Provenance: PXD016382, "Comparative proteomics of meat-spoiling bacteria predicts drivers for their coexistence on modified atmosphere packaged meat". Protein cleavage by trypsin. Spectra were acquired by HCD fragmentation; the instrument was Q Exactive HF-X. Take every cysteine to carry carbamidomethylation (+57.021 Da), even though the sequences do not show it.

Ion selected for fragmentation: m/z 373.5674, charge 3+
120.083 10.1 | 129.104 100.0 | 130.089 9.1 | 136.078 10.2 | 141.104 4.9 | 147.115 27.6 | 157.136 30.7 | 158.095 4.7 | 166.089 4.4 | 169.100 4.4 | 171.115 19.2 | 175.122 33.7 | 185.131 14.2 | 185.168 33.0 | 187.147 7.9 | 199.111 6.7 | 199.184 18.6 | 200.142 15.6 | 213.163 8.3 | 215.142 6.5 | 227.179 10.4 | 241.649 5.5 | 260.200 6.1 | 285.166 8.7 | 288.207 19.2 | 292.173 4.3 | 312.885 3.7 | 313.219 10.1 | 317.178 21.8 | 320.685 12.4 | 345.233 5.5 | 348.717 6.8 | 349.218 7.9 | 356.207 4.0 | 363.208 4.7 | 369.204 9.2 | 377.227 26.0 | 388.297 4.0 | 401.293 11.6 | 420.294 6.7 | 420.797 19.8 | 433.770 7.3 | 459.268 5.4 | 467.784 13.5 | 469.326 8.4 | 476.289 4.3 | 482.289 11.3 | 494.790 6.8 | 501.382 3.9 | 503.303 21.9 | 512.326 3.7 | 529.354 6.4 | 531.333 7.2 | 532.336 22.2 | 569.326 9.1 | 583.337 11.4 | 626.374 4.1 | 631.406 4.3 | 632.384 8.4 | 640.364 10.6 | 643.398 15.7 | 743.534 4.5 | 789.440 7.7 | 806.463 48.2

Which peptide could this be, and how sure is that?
{"IAKYNQLLR": "99%"}

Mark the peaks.
immonium Y at 136.078 | a2 at 157.136 | y1-NH3 at 158.095 | y1 at 175.122 | b2 at 185.131 | y2 at 288.207 | int(AKY) at 363.208 | y3 at 401.293 | b4-NH3 at 459.268 | y7++ at 467.784 | b4 at 476.289 | y8-NH3++ at 494.790 | y8++ at 503.303 | y4-NH3 at 512.326 | y4 at 529.354 | y5-NH3 at 626.374 | y5 at 643.398 | y6-NH3 at 789.440 | y6 at 806.463